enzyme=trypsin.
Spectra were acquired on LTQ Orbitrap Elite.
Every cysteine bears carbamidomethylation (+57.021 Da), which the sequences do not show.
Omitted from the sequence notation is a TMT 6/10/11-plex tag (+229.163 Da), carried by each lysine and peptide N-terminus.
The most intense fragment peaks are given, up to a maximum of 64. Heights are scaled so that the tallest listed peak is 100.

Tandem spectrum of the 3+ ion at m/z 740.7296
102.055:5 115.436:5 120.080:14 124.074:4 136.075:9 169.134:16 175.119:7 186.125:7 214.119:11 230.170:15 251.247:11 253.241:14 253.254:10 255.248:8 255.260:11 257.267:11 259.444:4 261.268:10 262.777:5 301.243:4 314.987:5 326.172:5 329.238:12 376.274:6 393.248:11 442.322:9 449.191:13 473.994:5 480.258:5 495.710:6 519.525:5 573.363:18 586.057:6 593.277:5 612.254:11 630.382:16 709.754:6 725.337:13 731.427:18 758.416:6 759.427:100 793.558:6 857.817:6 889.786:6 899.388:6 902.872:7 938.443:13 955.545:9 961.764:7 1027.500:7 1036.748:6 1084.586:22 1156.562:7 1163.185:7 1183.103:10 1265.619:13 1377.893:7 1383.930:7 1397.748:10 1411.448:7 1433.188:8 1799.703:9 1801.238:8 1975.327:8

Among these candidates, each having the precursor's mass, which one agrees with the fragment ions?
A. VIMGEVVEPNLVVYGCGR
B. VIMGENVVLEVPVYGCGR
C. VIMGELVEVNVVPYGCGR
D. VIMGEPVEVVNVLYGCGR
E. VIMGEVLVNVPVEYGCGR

Candidate D, VIMGEPVEVVNVLYGCGR. In terms of matched b and y ions, the counts are 8 for A, 8 for B, 8 for C, 13 for D and 8 for E.

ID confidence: confident, 99%
Assigned peaks: 175.119 (y1), 449.191 (y4), 612.254 (y5), 725.337 (y6), 938.443 (y8), 1265.619 (y11), 329.238 (b1), 442.322 (b2), 573.363 (b3), 630.382 (b4), 759.427 (b5), 955.545 (b7), 1084.586 (b8), 301.243 (a1), 731.427 (a5), 186.125 (internal VN-CO), 214.119 (internal VN), 326.172 (internal EPV), 102.055 (immonium E), 136.075 (immonium Y), 230.170 (cleaved tag)